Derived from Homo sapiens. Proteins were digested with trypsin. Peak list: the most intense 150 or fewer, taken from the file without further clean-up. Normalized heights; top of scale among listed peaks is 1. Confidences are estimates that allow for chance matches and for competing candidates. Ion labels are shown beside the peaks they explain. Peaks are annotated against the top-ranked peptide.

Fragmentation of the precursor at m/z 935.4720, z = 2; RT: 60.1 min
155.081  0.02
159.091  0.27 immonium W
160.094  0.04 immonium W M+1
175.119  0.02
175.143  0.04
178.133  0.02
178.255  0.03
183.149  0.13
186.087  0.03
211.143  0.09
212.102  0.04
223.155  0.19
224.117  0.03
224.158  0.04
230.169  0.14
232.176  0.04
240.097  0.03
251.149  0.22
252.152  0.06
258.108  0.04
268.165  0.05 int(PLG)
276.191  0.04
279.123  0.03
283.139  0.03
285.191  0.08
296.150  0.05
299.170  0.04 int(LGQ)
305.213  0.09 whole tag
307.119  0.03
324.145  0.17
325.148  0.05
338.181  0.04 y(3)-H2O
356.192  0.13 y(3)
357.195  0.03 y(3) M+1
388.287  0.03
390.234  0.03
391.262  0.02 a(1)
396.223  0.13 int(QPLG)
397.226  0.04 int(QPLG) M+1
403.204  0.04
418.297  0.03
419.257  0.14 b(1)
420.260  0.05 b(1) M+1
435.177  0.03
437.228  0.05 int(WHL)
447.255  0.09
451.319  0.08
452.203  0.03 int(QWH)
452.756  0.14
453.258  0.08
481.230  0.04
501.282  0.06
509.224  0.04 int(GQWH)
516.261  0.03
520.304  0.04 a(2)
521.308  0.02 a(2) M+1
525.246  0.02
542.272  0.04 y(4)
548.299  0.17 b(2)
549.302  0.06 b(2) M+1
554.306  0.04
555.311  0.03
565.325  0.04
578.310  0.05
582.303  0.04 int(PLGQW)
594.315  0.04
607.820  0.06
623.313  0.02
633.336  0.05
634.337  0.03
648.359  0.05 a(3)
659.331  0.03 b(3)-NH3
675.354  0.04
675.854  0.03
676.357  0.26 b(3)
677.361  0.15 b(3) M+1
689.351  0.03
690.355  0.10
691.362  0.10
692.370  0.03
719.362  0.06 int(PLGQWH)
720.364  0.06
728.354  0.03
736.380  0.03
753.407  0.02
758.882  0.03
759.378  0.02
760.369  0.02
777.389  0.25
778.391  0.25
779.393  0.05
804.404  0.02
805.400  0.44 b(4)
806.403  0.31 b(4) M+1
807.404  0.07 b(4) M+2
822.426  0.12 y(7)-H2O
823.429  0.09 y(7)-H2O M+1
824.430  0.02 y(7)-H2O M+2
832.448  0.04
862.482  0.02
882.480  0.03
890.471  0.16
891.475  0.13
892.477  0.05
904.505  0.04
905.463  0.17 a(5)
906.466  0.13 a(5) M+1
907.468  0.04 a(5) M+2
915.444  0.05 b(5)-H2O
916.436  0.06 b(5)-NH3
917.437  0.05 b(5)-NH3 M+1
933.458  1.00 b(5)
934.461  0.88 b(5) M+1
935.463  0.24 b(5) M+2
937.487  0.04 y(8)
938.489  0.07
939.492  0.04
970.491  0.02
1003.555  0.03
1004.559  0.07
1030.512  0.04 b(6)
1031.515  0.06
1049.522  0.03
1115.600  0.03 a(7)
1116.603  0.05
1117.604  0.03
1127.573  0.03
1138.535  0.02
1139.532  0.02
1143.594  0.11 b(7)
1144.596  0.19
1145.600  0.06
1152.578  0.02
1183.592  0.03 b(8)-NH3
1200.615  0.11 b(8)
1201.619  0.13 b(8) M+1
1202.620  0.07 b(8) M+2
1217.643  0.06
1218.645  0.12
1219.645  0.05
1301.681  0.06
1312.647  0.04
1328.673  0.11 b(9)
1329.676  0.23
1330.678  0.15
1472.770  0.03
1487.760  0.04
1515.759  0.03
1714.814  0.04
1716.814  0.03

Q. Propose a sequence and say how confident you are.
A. [+304.2071]-NEQEQPLGQWHLS
Assignment confidence: 99%

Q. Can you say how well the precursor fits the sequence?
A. Referenced to the computed m/z of 935.4744, the error is -2.5 ppm.

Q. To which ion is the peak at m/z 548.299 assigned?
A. m/z 548.299: b(2), the first 2 residues (NE), charge 1+.

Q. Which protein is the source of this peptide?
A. Sulfhydryl oxidase 1 (QSOX1, O00391), residues 631 to 643.